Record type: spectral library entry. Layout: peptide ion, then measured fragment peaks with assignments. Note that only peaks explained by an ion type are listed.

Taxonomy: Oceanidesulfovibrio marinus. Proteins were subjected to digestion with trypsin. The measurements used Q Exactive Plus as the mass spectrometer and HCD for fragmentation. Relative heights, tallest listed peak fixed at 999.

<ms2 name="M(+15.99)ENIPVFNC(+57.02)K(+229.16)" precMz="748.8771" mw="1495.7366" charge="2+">
<mz_values>230.1698 277.0846 376.2750 391.1273 476.2157 504.2108 797.4153 993.5371</mz_values>
<intensity_values>999 399 172 475 171 188 181 739</intensity_values>
<label>"whole tag" "b2" "y1" "b3" "a4" "b4" "y4" "y6"</label>
</ms2>
Assignment confidence: firm

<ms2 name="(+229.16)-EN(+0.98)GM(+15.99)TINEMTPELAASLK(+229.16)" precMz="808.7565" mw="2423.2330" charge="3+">
<mz_values>230.1699 340.1857 376.2749 411.2232 474.2388 489.3589 529.3250 576.3912 647.4279 718.4642 831.5490 892.4267 1057.6447 1367.5988</mz_values>
<intensity_values>514 327 999 170 136 363 159 580 591 452 161 214 432 261</intensity_values>
<label>"whole tag" "internal-PEL" "y1" "internal-PELA" "b2" "y2" "y8²⁺" "y3" "y4" "y5" "y6" "b6" "y8" "b10"</label>
</ms2>
Assignment confidence: firm